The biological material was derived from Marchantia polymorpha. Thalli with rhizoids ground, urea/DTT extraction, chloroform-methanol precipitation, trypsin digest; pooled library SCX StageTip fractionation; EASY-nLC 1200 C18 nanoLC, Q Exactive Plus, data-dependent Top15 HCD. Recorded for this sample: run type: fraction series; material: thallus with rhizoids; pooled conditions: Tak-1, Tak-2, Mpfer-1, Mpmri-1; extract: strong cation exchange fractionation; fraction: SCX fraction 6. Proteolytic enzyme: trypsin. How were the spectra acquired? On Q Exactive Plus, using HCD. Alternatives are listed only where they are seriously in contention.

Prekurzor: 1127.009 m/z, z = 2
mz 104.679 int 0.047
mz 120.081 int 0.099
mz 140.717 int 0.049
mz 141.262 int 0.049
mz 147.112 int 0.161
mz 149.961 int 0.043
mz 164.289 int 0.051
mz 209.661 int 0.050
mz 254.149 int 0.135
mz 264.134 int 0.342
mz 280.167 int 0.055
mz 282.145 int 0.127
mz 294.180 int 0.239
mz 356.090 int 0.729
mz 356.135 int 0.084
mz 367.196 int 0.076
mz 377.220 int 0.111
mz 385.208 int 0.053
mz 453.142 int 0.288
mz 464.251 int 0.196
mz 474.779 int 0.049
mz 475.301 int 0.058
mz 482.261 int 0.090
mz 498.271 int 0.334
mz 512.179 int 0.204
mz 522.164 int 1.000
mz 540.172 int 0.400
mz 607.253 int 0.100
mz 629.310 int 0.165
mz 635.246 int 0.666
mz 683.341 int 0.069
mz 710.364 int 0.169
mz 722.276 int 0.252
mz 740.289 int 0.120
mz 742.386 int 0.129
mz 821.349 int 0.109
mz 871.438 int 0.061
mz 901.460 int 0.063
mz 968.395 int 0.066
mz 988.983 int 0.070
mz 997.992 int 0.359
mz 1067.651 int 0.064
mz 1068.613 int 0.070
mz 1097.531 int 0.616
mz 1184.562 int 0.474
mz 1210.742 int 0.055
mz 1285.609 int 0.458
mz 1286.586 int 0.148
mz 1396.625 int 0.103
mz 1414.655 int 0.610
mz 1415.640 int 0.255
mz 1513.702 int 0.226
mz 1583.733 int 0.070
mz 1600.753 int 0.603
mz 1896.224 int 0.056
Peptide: C(+39.99)DPPSLSVETSPEELMGFFK, leaning
Neutral mass: 2252.003 Da
Peak assignments: Imm-F (120.081), y1 (147.112), int PPS-H2O (264.134), int PPS (282.145), y2 (294.180), b3 (356.090), int PSLS (385.208), b4 (453.142), int PPSLS (482.261), y4 (498.271), a5 (512.179), b5-H2O (522.164), b5 (540.172), y5 (629.310), b6-H2O (635.246), b7-H2O (722.276), b7 (740.289), y6 (742.386), b8-H2O (821.349), y7 (871.438), b9 (968.395), y18-H2O^2 (988.983), y18^2 (997.992), y9 (1097.531), y10 (1184.562), y11 (1285.609), y12 (1414.655), y14-NH3 (1583.733), y14 (1600.753)